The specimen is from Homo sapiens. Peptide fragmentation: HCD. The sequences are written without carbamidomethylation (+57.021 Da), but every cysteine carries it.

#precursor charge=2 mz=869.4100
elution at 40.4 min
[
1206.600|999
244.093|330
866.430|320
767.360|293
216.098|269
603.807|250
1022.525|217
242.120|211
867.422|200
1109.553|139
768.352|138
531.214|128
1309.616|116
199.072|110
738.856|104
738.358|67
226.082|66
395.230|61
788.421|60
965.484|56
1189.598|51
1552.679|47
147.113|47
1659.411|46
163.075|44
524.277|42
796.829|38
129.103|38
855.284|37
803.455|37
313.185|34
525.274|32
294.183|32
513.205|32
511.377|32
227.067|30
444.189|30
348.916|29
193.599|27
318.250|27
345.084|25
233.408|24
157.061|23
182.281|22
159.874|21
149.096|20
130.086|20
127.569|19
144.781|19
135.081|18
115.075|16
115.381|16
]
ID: KNECPSGVVNEETFK
How sure: 0.99
PTMs: only the fixed ones | Theoretical neutral mass: 1736.8039 Da | Precursor error: +0.9 ppm | Cleavages seen: 9 of 14 | Protein: Kv channel-interacting protein 4 (KCNIP4, Q6PIL6) | Residues: 95-109 | Taxon: Homo sapiens | Precursor neutral mass: 1736.805 Da | Residues whose order the peaks leave open: K1-C4, G7-V8, N10-E11
Ion assignments:
[
1206.600|999 <y11>
244.093|330 <NE internal>
866.430|320 <y7>
767.360|293 <y6>
216.098|269 <NE-CO internal>
603.807|250 <y11++>
1022.525|217 <y9>
242.120|211 <?>
867.422|200 <?>
1109.553|139 <y10>
768.352|138 <?>
531.214|128 <?>
1309.616|116 <?>
199.072|110 <?>
738.856|104 <?>
738.358|67 <?>
226.082|66 <NE-H2O internal>
395.230|61 <y3>
788.421|60 <?>
965.484|56 <?>
1189.598|51 <?>
1552.679|47 <?>
147.113|47 <y1>
1659.411|46 <?>
163.075|44 <?>
524.277|42 <y4>
796.829|38 <?>
129.103|38 <y1-H2O>
855.284|37 <?>
803.455|37 <?>
313.185|34 <?>
525.274|32 <?>
294.183|32 <y2>
513.205|32 <?>
511.377|32 <?>
227.067|30 <?>
444.189|30 <?>
348.916|29 <?>
193.599|27 <?>
318.250|27 <?>
345.084|25 <?>
233.408|24 <?>
157.061|23 <?>
182.281|22 <?>
159.874|21 <?>
149.096|20 <?>
130.086|20 <y1-NH3>
127.569|19 <?>
144.781|19 <?>
135.081|18 <?>
115.075|16 <?>
115.381|16 <?>
]